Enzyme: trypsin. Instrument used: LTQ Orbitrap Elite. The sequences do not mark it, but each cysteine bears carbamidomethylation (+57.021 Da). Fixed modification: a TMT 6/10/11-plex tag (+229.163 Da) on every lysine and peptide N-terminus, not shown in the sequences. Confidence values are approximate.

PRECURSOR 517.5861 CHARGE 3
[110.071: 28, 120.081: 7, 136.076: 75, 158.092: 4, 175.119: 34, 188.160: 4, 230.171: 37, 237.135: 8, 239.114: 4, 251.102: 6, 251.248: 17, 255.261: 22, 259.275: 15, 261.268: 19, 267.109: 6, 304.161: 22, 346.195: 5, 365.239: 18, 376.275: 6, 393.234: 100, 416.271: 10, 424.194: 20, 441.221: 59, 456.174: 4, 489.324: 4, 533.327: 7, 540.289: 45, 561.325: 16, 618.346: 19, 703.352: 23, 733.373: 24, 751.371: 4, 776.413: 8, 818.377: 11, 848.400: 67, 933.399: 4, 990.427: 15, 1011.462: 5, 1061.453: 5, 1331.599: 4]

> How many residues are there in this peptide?
Peptide length = 11 residues.

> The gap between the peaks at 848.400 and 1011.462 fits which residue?
It works out to 163.062, which fits tyrosine (Y) (residue mass 163.063).

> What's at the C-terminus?
Arginine, symbol R.

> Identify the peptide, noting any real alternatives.
YPAGDDYVHER
Probability: 0.99

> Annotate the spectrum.
y1 +R (175.119); y2 +E (304.161); y3 +H (441.221); y4 +V (540.289); y5 +Y (703.352); y6 +D (818.377); y7 +D (933.399); y8 +G (990.427); b1 +Y (393.234); b3 +PA (561.325); b4 +G (618.346); b5 +D (733.373); b6 +D (848.400); b7 +Y (1011.462); y1-NH3 (158.092); y3-NH3 (424.194); a1 (365.239); a3 (533.327); int. VH (237.135); int. HE-CO (239.114); int. HE (267.109); int. PAGDD (456.174); imm H (110.071); imm Y (136.076); cleaved tag (230.171)

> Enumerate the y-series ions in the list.
y1, y2, y3, y4, y5, y6, y7 and y8.

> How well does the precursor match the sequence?
The calculated m/z equals 517.5861; accordingly, the error equals 0.0 ppm.